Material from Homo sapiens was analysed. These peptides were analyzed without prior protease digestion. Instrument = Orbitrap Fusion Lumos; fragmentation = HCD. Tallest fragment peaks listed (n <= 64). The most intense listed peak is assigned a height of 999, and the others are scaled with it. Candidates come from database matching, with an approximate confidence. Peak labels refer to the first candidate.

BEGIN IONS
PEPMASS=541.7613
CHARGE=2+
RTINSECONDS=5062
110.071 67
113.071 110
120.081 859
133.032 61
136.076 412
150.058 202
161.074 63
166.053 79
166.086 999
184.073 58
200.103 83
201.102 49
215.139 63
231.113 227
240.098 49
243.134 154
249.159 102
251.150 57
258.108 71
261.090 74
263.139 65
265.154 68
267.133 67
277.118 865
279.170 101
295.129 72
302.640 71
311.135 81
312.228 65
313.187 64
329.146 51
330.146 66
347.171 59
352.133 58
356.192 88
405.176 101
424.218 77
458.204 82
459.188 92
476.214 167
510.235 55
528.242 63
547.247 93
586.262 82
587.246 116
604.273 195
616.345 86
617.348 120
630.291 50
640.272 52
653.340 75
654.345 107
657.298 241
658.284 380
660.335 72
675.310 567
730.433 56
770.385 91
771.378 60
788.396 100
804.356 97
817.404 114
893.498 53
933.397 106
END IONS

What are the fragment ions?
166.09  y1+
295.13  y2+
200.10  b2+
347.17  b3+
476.21  b4+
604.27  b5+
675.31  b6+
788.40  b7+
277.12  y2-H2O+
330.15  b3-NH3+
458.20  b4-H2O+
459.19  b4-NH3+
586.26  b5-H2O+
587.25  b5-NH3+
657.30  b6-H2O+
658.28  b6-NH3+
770.39  b7-H2O+
215.14  internal LE-CO
240.10  internal EQ-H2O
243.13  internal LE
258.11  internal EQ
311.14  internal EQA-H2O
313.19  internal QAL
329.15  internal EQA
405.18  internal FEQ
120.08  immonium F

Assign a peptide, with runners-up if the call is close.
1) QAFEQALEF [0.99]

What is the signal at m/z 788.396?
For m/z 788.396, the assignment is b7+: the first 7 residues (QAFEQAL), charge 1+.

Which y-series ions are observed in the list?
y1 and y2.

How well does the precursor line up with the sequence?
The theoretical value, m/z 541.7613, yields a relative error of 0.0 ppm.

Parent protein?
AT-rich interactive domain-containing protein 4B (ARID4B, Q4LE39), residues 247 to 255.